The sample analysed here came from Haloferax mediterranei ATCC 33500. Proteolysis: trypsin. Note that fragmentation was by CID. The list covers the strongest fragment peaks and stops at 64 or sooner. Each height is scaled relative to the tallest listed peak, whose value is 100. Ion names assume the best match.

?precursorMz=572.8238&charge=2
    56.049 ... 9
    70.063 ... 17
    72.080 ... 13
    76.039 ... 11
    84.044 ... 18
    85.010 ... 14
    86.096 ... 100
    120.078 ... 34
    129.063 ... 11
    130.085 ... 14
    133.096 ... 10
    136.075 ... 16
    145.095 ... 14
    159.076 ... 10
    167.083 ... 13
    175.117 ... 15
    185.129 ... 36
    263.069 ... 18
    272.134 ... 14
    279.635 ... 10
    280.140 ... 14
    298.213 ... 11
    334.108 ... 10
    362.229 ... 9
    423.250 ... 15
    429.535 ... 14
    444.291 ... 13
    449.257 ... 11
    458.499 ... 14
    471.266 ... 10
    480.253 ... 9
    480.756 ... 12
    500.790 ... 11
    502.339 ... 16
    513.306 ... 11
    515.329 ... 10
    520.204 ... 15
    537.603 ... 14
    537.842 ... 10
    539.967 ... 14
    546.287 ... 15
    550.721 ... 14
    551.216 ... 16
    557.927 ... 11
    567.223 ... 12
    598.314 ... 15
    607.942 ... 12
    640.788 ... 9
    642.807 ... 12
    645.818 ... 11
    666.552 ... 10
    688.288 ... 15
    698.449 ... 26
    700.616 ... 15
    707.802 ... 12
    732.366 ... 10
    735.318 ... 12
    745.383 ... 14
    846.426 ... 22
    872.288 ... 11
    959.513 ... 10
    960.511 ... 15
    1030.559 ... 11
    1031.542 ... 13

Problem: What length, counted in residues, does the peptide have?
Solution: 10 amino acid residues.

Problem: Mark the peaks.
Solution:
70.063 imm. P
72.080 imm. V
86.096 imm. L/I
175.117 y1
185.129 b2
423.250 y7(2+)
480.756 y8(2+)
502.339 y4
698.449 y6
960.511 y8
1031.542 y9

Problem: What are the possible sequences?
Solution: {"LADM[Oxidation]PVLTIR": "99%"}

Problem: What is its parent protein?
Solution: Stress response protein (uspA, I3R5X2), residues 130 to 139.

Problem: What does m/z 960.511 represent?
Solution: The ion at m/z 960.511 is y8, corresponding to the last 8 residues (DMPVLTIR), charge 1+.